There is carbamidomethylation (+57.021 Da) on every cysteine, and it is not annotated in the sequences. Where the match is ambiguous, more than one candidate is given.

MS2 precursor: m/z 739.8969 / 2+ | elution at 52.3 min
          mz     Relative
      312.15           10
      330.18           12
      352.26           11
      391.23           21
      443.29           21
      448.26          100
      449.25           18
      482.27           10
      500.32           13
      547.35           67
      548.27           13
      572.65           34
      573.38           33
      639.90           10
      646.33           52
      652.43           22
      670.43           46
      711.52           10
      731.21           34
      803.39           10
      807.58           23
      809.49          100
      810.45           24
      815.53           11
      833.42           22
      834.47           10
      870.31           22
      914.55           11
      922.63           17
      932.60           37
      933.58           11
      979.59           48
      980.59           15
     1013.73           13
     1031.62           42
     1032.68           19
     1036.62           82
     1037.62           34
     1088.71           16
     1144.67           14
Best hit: VTELGGLYVVGSER
Assignment confidence: 0.99
Elemental formula: C65H107N17O22
Calculated mass: 1477.7777 Da
Mass error: +1.1 ppm
Bonds covered: 10 of 13
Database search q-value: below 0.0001
Taxon: Cutibacterium granulosum
Observed mass: 1477.779 Da
Assigned peaks: 312.15: b3-H2O, 330.18: b3, 391.23: y3, 443.29: b4, 448.26: y4, 449.25: y4 iso1, 482.27: b5-H2O, 500.32: b5, 547.35: y5, 548.27: y5 iso1, 639.90: y12++, 646.33: y6, 652.43: b7-H2O, 670.43: b7, 731.21: precursor-H2O++, 809.49: y7, 810.45: y7 iso1, 815.53: b8-H2O, 833.42: b8, 834.47: b8 iso1, 914.55: b9-H2O, 922.63: y8, 932.60: b9, 933.58: b9 iso1, 979.59: y9, 980.59: y9 iso1, 1031.62: b10, 1032.68: b10 iso1, 1036.62: y10, 1037.62: y10 iso1, 1088.71: b11

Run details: Biological source: Cutibacterium granulosum DSM 20700. Cleavage enzyme: trypsin. Peptides were fragmented with CID and the spectra were recorded on Orbitrap Fusion Lumos. Fragment m/z values are accurate only to about 0.5.